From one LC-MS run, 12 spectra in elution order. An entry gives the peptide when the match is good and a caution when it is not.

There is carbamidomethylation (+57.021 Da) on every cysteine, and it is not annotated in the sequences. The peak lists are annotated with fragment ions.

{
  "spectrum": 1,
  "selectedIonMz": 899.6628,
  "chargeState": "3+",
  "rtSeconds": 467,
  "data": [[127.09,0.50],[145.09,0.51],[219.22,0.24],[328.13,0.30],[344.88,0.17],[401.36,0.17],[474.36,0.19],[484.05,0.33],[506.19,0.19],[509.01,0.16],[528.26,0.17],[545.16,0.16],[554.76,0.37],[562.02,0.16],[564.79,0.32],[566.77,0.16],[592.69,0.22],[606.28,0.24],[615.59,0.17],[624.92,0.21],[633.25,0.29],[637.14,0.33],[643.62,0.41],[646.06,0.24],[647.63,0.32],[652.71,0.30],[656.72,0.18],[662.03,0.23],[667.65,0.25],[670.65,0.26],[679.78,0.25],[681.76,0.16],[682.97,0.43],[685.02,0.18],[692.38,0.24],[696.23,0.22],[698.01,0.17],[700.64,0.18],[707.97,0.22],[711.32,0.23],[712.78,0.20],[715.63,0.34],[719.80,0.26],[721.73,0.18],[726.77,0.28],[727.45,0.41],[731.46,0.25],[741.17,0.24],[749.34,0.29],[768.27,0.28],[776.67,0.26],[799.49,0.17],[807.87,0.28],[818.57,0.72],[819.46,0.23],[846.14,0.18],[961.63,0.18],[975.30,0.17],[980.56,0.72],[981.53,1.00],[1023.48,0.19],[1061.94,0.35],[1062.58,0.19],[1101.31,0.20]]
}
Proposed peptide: none found

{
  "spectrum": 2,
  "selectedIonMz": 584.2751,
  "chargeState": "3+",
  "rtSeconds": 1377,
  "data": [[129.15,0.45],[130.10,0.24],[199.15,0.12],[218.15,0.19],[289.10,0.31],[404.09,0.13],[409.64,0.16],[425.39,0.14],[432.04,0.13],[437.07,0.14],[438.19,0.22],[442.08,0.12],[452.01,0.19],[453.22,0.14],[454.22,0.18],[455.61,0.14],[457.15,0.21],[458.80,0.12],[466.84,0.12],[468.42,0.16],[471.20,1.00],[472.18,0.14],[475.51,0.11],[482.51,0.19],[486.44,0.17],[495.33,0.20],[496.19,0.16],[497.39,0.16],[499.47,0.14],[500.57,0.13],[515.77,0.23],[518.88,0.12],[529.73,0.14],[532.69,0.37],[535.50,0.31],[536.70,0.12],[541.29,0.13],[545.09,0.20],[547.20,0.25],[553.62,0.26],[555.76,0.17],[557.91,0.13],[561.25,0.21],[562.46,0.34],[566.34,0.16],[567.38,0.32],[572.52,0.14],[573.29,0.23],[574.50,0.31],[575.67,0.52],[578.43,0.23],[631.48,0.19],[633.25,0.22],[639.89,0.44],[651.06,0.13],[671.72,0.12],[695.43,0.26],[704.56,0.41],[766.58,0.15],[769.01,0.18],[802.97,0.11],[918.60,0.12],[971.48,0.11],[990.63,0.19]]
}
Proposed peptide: unidentified

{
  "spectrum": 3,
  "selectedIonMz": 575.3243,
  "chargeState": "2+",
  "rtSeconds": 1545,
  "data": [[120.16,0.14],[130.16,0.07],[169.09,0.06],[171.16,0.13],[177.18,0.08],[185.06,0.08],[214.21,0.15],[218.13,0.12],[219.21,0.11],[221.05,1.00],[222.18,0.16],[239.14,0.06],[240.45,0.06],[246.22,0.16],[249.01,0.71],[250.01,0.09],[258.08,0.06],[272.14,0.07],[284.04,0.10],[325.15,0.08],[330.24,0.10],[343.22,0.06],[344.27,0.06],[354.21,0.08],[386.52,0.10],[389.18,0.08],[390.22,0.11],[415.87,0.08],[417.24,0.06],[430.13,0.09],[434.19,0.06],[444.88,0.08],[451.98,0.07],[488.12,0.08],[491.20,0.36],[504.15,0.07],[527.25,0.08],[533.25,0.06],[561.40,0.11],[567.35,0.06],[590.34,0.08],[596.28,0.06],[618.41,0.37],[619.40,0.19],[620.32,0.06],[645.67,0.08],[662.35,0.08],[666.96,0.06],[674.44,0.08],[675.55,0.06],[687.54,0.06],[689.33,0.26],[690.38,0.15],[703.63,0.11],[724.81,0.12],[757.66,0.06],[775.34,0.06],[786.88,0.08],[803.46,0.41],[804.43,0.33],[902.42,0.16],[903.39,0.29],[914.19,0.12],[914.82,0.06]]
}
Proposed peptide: unassigned

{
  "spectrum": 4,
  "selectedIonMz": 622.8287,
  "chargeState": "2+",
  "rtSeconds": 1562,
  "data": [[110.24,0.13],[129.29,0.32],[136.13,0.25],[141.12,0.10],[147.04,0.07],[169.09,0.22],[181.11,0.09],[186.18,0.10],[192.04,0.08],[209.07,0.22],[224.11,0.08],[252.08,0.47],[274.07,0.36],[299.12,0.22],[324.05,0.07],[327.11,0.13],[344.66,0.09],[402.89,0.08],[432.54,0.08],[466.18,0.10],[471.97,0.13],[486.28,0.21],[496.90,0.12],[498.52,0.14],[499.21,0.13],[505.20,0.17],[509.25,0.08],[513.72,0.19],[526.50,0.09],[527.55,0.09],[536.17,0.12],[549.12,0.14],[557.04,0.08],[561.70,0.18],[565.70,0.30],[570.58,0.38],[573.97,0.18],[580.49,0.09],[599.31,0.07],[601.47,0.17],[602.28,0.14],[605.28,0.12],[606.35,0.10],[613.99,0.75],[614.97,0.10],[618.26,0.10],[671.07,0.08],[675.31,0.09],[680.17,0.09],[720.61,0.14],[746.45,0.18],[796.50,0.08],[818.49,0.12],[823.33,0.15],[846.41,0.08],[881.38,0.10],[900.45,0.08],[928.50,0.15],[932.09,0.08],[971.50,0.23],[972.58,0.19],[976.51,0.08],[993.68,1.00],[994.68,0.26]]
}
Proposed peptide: none found

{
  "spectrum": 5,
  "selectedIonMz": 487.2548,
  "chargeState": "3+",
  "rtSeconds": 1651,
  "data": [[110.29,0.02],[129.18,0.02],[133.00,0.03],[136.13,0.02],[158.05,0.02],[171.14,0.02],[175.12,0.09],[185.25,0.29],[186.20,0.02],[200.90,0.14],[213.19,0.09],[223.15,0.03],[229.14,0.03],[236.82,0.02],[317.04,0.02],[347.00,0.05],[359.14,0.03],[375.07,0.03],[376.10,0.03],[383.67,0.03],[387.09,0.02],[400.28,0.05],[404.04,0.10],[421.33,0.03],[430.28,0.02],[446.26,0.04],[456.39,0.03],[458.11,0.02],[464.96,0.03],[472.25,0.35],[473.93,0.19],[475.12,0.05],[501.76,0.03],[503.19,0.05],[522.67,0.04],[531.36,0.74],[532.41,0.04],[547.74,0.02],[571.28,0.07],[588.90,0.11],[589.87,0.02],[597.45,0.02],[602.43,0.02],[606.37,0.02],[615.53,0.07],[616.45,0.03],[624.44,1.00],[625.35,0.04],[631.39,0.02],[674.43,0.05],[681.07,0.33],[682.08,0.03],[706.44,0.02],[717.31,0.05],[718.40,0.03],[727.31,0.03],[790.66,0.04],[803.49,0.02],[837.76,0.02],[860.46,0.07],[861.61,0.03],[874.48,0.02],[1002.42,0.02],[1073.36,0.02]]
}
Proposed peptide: no peptide assigned

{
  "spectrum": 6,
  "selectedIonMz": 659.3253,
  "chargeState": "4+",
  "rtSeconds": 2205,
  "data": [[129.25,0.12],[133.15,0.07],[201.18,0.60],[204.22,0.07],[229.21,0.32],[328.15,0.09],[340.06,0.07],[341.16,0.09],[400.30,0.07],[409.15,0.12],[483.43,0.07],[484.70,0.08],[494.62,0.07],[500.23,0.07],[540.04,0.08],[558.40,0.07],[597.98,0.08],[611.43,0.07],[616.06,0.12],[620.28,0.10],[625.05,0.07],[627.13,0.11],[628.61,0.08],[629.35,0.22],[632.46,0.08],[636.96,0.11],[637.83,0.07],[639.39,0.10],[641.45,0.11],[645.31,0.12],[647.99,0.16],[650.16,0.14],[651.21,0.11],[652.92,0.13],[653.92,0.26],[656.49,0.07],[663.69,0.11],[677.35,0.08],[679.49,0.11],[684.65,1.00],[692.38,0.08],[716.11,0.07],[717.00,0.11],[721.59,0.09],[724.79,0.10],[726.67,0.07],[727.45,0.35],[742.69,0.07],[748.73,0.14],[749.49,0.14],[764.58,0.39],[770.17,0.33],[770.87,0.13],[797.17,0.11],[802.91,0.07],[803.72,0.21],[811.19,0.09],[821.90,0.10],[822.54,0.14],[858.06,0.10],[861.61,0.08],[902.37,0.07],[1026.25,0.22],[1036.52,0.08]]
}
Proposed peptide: unidentified

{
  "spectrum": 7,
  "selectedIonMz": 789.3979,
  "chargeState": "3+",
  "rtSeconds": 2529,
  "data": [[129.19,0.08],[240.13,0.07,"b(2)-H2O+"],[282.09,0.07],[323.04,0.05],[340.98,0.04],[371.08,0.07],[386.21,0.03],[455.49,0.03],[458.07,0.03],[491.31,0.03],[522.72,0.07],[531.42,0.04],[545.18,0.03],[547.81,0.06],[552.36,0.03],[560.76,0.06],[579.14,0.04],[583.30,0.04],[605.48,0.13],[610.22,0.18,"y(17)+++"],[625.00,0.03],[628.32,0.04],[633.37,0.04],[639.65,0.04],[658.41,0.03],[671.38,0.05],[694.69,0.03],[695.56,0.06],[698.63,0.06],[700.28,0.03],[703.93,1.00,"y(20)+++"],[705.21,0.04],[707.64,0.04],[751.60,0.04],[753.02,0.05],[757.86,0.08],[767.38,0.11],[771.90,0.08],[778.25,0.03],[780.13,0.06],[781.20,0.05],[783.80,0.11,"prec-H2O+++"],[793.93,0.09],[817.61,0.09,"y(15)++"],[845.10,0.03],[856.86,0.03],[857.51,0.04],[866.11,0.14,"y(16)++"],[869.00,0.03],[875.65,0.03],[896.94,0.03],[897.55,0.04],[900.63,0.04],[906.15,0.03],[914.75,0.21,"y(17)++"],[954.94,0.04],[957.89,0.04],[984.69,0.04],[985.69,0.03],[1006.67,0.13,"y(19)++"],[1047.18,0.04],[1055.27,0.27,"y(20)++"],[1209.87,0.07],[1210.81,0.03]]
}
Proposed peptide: QEPPSPPPASEEPSLPNRPSPR
How sure: highly likely, 90%
Intensity explained: 46%
Backbone bonds with an ion: 5 of 21
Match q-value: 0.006

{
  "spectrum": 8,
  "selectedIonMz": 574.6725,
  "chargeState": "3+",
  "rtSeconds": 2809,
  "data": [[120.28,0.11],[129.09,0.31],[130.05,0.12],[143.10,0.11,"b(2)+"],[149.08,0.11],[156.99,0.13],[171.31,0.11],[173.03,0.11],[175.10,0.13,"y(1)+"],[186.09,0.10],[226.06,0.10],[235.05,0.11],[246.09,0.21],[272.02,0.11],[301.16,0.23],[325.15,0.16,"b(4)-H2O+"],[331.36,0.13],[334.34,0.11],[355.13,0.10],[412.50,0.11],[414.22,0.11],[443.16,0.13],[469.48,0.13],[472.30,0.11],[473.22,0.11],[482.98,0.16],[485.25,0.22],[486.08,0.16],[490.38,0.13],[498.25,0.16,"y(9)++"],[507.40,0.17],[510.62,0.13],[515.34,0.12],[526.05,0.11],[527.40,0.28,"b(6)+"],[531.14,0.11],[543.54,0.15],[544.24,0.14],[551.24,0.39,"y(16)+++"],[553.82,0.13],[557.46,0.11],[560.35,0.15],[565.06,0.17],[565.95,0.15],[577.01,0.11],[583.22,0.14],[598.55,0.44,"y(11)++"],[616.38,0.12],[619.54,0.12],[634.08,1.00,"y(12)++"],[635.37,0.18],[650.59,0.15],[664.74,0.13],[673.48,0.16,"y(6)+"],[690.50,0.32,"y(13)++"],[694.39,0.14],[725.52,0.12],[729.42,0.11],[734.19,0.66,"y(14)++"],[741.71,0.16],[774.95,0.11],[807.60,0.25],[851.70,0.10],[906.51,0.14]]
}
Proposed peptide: AALSLASLKPPVGRGER
How sure: highly likely, 95%
Intensity explained: 34%
Backbone bonds with an ion: 9 of 16
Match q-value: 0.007

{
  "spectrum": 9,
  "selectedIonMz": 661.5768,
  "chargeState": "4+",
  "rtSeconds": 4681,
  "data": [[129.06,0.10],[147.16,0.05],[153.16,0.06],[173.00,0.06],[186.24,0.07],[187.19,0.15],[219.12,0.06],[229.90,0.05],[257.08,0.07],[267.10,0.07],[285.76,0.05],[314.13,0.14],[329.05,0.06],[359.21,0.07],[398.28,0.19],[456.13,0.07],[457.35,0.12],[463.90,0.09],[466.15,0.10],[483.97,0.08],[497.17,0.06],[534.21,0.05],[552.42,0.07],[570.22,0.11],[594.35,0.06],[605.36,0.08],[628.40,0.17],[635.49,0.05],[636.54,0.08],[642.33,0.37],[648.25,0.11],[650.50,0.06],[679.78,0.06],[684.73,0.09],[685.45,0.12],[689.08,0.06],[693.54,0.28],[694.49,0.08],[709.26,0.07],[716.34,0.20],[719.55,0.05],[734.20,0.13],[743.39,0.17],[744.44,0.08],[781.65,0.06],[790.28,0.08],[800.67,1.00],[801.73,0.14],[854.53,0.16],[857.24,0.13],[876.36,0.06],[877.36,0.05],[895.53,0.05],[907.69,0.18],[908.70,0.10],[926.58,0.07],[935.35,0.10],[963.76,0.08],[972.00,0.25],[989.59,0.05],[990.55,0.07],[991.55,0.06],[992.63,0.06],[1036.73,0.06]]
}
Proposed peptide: none found

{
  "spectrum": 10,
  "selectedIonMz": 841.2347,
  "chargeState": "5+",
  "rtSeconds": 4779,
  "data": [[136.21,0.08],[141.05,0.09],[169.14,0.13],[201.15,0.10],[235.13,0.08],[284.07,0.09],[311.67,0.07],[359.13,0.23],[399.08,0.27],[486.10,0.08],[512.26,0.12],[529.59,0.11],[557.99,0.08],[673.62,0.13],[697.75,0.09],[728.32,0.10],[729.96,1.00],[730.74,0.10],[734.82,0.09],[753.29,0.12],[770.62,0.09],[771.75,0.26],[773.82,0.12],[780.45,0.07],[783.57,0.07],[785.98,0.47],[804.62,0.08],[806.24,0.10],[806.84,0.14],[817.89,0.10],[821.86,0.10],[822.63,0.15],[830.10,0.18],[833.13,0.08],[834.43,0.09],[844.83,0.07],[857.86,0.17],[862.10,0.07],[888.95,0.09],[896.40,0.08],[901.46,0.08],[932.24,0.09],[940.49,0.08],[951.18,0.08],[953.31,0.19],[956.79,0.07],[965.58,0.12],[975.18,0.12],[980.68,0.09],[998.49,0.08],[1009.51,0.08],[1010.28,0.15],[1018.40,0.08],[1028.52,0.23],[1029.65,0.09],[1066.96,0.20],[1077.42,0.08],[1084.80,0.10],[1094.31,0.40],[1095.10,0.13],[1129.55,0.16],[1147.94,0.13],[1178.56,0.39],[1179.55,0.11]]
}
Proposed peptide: none found

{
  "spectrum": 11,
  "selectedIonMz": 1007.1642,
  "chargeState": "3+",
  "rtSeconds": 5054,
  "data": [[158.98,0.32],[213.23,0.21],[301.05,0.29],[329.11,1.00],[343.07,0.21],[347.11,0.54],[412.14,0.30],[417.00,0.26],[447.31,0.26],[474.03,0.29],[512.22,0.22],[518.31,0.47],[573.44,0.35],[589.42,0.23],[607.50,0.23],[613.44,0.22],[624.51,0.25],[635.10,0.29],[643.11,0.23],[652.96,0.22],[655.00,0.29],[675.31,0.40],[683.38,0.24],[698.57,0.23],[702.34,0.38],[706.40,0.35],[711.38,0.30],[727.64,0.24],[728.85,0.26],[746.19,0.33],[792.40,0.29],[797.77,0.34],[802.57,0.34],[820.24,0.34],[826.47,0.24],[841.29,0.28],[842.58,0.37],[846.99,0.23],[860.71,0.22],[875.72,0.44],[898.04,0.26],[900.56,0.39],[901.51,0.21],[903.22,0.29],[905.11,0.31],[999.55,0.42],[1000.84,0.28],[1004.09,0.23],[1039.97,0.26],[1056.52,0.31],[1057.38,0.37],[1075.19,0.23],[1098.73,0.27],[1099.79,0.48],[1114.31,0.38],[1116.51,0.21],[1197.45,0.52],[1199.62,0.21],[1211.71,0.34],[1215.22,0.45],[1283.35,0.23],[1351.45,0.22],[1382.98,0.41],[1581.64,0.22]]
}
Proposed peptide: no confident match

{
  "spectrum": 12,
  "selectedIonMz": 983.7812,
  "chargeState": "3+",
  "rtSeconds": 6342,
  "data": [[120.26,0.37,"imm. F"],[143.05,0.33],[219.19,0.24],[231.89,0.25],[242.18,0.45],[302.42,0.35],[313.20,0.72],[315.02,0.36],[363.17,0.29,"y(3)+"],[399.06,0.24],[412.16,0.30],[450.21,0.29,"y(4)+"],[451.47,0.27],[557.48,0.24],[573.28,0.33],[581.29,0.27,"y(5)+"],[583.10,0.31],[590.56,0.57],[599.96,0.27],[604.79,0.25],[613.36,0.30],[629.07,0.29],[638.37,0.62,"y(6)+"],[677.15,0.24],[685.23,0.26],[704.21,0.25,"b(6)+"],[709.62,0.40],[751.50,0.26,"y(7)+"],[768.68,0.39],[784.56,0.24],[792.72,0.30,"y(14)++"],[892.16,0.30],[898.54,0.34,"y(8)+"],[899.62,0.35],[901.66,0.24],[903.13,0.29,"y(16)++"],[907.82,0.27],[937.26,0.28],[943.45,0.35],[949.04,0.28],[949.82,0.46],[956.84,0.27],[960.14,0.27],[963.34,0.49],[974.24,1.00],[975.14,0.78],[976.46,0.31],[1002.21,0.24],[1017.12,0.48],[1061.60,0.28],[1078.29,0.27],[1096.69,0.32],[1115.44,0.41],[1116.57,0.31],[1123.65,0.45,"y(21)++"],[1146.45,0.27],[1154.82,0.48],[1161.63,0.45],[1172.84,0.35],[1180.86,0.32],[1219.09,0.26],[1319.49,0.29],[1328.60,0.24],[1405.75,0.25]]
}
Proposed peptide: WGFSPELGTVAYGDNNDEVFLGMSMGR
How sure: highly likely, 90%
Intensity explained: 17%
Backbone bonds with an ion: 9 of 26
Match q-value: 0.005

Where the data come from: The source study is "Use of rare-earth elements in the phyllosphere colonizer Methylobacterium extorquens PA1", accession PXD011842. Material from Methylorubrum extorquens PA1 was analysed. Recorded for this sample: strain: PA1; material: bacterial cells. Enzyme used for proteolysis: trypsin. Fragment spectra were generated by HCD and measured on Orbitrap Fusion. Fragment m/z values are accurate only to about 0.5.